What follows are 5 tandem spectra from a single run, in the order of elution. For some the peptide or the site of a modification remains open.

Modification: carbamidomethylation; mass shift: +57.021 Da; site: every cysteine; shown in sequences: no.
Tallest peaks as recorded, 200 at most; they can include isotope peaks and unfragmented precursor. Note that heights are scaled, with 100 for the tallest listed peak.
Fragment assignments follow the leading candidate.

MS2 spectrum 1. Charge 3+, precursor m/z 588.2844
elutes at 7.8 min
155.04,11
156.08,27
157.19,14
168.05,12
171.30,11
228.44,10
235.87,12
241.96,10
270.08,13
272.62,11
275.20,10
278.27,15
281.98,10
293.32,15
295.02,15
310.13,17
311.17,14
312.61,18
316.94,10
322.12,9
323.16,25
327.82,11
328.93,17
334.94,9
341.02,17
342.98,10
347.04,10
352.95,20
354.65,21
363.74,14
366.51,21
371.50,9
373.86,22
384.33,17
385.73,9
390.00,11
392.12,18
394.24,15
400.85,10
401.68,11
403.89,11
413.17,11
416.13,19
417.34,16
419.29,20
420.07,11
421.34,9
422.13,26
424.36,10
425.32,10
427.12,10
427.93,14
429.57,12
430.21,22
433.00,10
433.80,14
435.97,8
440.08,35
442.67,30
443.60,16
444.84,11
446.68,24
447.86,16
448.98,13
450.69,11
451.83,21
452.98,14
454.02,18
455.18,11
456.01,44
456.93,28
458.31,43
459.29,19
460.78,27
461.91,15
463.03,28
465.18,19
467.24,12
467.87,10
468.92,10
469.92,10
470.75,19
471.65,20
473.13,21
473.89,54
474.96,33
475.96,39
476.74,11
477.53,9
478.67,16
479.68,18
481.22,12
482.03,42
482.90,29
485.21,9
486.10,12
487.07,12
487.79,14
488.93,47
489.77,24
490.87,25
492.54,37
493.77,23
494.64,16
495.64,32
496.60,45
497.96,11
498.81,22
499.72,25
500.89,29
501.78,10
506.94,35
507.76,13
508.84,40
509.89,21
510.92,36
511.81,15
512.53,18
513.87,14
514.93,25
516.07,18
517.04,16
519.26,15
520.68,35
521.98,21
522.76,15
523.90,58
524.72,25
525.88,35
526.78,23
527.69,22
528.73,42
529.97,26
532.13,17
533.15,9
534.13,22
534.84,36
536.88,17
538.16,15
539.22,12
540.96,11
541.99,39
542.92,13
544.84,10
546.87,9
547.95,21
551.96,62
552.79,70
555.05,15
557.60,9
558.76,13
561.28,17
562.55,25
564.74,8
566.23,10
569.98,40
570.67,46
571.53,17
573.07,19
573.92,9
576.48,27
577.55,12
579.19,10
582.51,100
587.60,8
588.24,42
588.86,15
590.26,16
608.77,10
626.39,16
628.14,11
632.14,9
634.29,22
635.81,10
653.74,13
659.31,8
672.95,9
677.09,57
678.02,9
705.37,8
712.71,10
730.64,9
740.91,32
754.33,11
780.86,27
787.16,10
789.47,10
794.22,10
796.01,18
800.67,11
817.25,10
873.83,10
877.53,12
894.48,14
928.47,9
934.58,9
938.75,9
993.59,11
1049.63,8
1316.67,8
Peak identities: no assignments
Best hit: unassigned
Precursor neutral mass: 1761.831 Da

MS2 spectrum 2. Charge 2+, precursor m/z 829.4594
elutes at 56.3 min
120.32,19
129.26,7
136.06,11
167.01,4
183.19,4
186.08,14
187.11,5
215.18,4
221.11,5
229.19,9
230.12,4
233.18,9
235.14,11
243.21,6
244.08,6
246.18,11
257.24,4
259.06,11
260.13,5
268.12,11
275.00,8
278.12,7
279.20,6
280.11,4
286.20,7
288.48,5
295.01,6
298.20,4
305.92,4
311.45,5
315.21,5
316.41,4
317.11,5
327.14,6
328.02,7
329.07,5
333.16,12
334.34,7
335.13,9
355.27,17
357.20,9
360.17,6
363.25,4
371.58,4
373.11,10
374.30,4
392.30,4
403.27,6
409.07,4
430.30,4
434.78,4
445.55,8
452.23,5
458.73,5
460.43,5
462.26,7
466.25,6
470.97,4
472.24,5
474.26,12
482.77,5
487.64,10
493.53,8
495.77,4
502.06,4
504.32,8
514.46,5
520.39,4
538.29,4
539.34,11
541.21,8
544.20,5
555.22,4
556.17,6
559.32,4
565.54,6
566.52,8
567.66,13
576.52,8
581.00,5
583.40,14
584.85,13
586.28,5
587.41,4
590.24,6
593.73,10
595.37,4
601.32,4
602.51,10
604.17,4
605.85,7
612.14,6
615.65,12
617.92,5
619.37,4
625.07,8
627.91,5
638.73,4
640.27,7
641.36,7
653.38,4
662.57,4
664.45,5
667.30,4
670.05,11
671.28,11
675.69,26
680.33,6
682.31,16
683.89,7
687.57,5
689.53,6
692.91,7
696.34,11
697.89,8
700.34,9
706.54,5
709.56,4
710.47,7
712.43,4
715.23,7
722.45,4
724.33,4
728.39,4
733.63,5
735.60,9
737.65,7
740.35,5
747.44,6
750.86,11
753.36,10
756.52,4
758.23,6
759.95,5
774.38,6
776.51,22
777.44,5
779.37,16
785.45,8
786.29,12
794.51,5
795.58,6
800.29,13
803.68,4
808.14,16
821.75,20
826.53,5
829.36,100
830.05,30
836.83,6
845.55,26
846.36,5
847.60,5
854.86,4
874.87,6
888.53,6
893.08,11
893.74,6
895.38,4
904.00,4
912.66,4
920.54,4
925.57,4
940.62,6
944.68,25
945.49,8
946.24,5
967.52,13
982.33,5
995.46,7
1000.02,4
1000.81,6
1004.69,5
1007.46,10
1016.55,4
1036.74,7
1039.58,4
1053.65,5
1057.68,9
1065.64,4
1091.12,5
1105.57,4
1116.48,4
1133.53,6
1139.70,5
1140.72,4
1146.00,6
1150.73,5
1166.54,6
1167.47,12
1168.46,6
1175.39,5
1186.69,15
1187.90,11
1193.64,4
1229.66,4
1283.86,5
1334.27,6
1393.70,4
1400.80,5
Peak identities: no assignments
Best hit: no peptide assigned
Precursor neutral mass: 1656.904 Da

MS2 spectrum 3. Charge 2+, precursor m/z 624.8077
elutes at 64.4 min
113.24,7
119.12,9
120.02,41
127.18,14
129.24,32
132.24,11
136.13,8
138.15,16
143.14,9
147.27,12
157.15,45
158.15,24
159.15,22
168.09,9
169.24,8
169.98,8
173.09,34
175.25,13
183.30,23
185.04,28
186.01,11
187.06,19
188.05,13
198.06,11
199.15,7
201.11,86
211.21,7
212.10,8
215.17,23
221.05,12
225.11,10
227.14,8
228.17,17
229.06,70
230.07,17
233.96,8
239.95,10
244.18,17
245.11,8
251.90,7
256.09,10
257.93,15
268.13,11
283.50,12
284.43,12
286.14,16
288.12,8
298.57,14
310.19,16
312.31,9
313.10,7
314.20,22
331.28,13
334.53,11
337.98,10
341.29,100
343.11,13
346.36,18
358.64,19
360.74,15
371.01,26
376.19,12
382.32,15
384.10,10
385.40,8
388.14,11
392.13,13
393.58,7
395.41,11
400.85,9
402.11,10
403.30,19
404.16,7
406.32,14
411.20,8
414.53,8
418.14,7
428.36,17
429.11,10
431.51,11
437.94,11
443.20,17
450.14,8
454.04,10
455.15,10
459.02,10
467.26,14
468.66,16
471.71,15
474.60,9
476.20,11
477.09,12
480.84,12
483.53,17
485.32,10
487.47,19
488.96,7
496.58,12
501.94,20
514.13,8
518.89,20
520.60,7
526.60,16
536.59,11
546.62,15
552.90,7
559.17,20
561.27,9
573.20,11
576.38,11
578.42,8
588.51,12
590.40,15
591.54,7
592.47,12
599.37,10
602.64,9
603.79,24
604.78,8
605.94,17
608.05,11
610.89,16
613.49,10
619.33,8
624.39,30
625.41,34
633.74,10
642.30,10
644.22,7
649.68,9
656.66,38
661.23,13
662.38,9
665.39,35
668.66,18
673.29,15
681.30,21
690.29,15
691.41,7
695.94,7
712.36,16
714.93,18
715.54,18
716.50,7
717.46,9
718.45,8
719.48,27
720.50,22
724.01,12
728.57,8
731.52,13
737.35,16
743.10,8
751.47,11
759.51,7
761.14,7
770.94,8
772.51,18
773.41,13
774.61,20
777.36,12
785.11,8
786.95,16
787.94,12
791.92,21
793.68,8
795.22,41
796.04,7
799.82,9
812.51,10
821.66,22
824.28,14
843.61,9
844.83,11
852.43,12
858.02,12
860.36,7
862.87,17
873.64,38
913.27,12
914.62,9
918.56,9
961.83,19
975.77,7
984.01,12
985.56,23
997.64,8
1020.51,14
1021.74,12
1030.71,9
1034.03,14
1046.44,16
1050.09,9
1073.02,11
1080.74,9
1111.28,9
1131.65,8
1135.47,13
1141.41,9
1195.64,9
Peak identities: 147.27 (y1 +K), 244.18 (y2 +P), 341.29 (y3 +P), 715.54 (y6 +GMW), 772.51 (y7 +G), 873.64 (y8 +T), 1020.51 (y9 +F), 229.06 (b2 +VE), 376.19 (b3 +F), 129.24 (y1-H2O), 211.21 (b2-H2O), 201.11 (a2), 120.02 (imm(F)), 716.50 (y6+i)
Best hit: VEFTGGMWPPK 75%; or none of these 25%
Precursor neutral mass: 1247.601 Da

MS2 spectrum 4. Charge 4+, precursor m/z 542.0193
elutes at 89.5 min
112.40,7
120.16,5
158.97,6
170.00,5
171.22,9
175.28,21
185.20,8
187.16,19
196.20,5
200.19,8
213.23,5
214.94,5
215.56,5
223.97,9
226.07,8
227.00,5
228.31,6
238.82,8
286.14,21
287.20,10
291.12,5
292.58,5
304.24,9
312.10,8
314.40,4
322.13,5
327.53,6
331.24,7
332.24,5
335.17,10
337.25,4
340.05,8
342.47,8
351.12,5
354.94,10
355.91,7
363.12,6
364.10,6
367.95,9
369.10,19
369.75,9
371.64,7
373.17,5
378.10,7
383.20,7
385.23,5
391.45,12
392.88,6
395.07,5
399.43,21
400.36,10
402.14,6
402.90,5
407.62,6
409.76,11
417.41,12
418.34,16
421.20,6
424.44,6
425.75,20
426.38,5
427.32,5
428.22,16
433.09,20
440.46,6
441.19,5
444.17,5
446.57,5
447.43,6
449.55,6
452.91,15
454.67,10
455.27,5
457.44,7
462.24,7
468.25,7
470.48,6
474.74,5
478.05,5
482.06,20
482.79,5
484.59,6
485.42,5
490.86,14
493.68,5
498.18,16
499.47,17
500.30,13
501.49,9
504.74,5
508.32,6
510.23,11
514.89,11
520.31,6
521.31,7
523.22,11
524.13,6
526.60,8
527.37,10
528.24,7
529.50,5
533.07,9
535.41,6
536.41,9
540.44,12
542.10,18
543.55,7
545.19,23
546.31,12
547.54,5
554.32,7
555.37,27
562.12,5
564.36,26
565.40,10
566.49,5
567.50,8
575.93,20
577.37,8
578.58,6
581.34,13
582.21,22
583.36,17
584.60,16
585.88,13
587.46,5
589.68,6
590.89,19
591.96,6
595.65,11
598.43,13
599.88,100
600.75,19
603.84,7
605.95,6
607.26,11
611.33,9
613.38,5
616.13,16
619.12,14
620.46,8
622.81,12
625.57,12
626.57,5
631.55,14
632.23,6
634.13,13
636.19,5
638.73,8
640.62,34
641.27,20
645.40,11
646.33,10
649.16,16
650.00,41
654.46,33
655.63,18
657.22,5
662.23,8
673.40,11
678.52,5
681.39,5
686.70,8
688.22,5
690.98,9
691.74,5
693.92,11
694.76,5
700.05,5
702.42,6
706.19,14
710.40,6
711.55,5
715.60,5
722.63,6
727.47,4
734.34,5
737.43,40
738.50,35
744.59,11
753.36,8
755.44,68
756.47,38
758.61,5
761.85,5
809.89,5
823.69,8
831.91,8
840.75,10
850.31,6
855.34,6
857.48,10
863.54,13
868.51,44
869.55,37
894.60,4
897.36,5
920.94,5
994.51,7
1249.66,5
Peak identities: no assignments
Best hit: unidentified
Precursor neutral mass: 2164.048 Da

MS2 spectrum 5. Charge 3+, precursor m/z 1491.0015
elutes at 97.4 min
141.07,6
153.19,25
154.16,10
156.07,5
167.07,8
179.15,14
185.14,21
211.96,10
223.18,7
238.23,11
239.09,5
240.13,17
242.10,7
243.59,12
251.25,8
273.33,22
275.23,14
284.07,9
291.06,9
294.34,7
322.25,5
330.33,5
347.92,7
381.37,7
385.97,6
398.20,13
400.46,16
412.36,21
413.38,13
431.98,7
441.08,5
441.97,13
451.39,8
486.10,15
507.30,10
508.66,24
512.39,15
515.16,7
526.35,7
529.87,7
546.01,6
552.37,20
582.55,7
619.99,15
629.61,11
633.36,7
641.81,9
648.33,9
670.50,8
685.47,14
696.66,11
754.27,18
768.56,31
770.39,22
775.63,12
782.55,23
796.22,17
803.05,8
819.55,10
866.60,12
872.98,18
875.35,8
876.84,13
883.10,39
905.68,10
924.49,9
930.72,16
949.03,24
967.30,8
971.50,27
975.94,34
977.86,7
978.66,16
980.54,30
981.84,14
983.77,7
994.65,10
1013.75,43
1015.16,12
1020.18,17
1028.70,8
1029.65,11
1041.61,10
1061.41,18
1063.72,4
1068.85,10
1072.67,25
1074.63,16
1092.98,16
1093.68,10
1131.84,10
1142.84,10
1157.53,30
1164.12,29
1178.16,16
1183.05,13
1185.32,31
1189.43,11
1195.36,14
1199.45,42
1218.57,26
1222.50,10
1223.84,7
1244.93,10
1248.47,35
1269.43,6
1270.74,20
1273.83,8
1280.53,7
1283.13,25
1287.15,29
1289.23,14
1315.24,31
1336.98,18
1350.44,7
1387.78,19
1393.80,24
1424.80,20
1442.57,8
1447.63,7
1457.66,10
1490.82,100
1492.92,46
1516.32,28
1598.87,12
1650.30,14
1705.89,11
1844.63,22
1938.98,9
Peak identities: no assignments
Best hit: unassigned
Precursor neutral mass: 4469.983 Da

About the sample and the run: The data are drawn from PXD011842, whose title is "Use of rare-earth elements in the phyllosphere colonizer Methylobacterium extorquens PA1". The specimen is from Methylorubrum extorquens PA1. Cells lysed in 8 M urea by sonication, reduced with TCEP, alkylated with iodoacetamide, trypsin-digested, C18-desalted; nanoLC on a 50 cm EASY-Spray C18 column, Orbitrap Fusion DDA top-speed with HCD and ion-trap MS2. Recorded for this sample: strain: PA1; material: bacterial cells. For digestion, trypsin was used. MS instrument: Orbitrap Fusion | fragmentation: HCD. Fragments were measured at unit resolution, so match them within 0.5 m/z.